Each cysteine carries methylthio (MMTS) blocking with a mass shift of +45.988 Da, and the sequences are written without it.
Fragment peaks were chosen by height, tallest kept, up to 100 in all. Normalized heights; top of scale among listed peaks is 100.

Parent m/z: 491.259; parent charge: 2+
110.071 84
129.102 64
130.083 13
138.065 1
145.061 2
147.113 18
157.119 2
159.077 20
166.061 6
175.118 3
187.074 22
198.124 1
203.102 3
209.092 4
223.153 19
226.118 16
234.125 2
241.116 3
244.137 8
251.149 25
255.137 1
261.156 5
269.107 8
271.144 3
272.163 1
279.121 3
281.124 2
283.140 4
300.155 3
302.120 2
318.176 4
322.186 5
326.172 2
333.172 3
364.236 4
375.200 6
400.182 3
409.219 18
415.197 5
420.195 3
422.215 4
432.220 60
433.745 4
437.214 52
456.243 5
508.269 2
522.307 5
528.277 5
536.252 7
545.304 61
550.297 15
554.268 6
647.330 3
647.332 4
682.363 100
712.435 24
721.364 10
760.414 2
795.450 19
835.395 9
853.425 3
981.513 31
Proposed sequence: DALHIGGGNK
Match probability: 0.99
Formula: C41H68N14O14 | Theoretical neutral mass: 980.5039 Da | Matched intensity: 79% | Protein: Dehydrin HIRD11 (HIRD11, Q9SLJ2) | Position in protein: 10-19 | Taxon: Arabidopsis thaliana | Specificity: one end was not made by the enzyme | Order not fixed by the main ion series: none
Matched peaks: y1 147.113, y2 261.156, y3 318.176, y4 375.200, y5 432.220, y6 545.304, y7 682.363, y8 795.450, y9 2+ 433.745, b2 187.074, b3 300.155, b4 437.214, b5 550.297, b8 721.364, b9 835.395, y1-H2O 129.102, y5-NH3 415.197, y6-NH3 528.277, y7-NH3 2+ 333.172, a2 159.077, a3 272.163, a4 409.219, a5 522.307, parent 981.513, int LH 251.149, int ALH 322.186, int LHI 364.236, immonium H 110.071

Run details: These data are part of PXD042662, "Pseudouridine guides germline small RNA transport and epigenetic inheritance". Sampled organism(s): Arabidopsis thaliana. Anti-GFP magnetic bead co-IP from GFP-NHP2 or Col-0 tissue; in-solution trypsin digestion (TCEP, MMTS); Evosep One 88 min gradient on C18 column; Orbitrap Exploris 480, positive mode DDA, HCD. Conditions of this sample: extract: anti-GFP immunoprecipitation. Digested with trypsin. Measurements were performed with Orbitrap Exploris 480 as the instrument.